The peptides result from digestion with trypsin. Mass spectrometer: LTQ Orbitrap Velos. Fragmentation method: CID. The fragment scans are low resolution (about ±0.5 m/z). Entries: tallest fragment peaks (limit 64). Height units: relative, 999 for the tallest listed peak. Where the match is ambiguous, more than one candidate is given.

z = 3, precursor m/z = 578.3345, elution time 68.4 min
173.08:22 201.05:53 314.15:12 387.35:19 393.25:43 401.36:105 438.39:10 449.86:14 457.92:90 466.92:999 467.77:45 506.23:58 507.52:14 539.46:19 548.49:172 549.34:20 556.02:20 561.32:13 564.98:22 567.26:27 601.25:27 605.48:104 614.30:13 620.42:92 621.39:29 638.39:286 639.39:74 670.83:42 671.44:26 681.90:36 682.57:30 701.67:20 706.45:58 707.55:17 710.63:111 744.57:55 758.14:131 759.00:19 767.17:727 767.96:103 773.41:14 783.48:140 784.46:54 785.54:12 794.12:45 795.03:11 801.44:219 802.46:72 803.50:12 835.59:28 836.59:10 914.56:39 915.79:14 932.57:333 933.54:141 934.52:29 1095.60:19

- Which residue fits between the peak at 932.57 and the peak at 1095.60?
  The residue mass of tyrosine (Y) is 163.06, which matches the gap of 163.03.

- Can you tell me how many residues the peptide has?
  16 residues.

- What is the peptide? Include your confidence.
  {"TVLGPVAYPETVLFVK": 0.99}

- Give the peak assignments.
  - 466.92: y8++
- 767.17: y14++
- 932.57: y8
- 638.39: b7
- 801.44: b8
- 548.49: y9++
- 933.54: y8 iso1
- 783.48: b8-H2O
- 758.14: y14-H2O++
- 710.63: y13++
- 401.36: b8++
- 605.48: y5
- 620.42: b7-H2O
- 457.92: y8-H2O++
- 639.39: b7 iso1
- 802.46: b8 iso1
- 706.45: y6
- 744.57: b14++
- 784.46: b8-H2O iso1
- 201.05: b2
- 794.12: b15++
- 393.25: y3
- 670.83: b13++
- 914.56: y8-H2O
- 681.90: y12++
- 621.39: b7-H2O iso1
- 835.59: y7
- 567.26: b6
- 173.08: a2
- 564.98: b11++
- 1095.60: y9
- 707.55: y6 iso1
- 836.59: y7 iso1

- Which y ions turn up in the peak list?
  y3, y5, y6, y7, y8, y9, y12, y13 and y14.

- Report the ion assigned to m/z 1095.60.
  mz=1095.60; ion=y9; description=the last 9 residues (YPETVLFVK), charge 1+